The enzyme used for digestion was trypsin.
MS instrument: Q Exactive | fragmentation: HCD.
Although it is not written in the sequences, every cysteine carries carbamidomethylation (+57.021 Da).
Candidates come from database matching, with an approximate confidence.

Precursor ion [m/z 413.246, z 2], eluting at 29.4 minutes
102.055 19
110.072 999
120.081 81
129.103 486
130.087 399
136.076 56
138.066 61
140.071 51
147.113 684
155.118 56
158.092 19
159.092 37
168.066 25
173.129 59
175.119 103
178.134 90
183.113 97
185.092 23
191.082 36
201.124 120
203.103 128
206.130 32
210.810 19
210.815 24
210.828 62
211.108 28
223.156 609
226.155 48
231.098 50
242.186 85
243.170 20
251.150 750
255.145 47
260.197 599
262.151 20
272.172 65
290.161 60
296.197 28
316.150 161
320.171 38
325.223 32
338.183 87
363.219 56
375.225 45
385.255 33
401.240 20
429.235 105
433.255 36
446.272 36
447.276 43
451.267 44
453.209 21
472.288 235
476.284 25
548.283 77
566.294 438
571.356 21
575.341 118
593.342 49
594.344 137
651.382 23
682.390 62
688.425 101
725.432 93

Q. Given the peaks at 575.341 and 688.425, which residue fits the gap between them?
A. The match is leucine or isoleucine (L/I): gap 113.084, residue mass 113.084.

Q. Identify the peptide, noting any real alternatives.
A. HLSLDIK
Chance of being right: 0.99

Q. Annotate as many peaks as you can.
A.
110.072 imm H
129.103 y1-H2O+
130.087 y1-NH3+
147.113 y1+
173.129 int(LS-CO)
183.113 int(LS-H2O)
201.124 int(LS)
223.156 a2+
242.186 y2-H2O+
243.170 y2-NH3+
251.150 b2+
260.197 y2+
316.150 int(SLD)
320.171 b3-H2O+
338.183 b3+
375.225 y3+
429.235 int(LSLD)
433.255 b4-H2O+
451.267 b4+
548.283 b5-H2O+
566.294 b5+
575.341 y5+
688.425 y6+

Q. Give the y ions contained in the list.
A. y1, y2, y3, y5 and y6.

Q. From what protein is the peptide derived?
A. Cysteine protease (A0A1I8G4J3), residues 40 to 46 (shared; other genes: 4).

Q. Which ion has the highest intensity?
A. The ion imm H gives the peak at m/z 110.072; it corresponds to the immonium ion of histidine.